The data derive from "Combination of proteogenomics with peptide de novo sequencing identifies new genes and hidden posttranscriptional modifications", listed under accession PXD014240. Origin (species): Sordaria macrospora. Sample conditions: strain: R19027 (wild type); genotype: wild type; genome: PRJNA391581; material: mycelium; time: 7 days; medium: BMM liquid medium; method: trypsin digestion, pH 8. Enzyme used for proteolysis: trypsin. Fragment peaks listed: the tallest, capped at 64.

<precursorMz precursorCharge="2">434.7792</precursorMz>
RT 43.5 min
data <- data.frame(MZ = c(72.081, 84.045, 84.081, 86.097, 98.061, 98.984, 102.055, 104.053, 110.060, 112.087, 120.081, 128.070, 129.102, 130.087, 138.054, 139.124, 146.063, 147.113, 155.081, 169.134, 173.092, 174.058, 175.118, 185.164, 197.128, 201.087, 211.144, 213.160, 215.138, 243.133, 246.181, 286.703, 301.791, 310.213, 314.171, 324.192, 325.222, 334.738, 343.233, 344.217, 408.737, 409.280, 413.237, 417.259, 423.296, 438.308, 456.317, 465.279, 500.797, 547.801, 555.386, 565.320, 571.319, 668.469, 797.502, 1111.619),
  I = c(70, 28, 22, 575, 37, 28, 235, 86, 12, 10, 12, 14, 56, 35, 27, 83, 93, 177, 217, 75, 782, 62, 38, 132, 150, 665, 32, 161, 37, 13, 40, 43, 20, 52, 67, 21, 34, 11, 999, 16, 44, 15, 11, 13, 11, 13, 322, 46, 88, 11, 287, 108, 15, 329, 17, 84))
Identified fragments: y1 +K = 147.11 | y2 +V = 246.18 | y3 +P = 343.23 | y4 +L = 456.32 | y5 +V = 555.39 | y6 +I = 668.47 | y6²⁺ = 334.74 | b2 +AE = 201.09 | b3 +I = 314.17 | b4 +V = 413.24 | y1-H2O = 129.10 | y1-NH3 = 130.09 | y3-H2O = 325.22 | y4-H2O = 438.31 | a2 = 173.09 | PV-CO internal = 169.13 | IV-CO internal = 185.16 | PV internal = 197.13 | LP internal = 211.14 | IV internal = 213.16 | EI-CO internal = 215.14 | EI internal = 243.13 | VLP internal = 310.21 | VLPV internal = 409.28 | IVLP internal = 423.30 | immonium V = 72.08 | immonium E-H2O = 84.05 | immonium K-NH3 = 84.08 | immonium L/I = 86.10 | immonium E = 102.06
Shortlist:
#1 AEIVLPVK, 99%
PTMs: none
Elemental formula: C41H73N9O11
Calculated mass: 867.5430 Da
Matched intensity: 81%
Bond coverage: 6 of 7
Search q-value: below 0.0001
Observed mass: 867.544 Da
Residues whose order the peaks leave open: A1-E2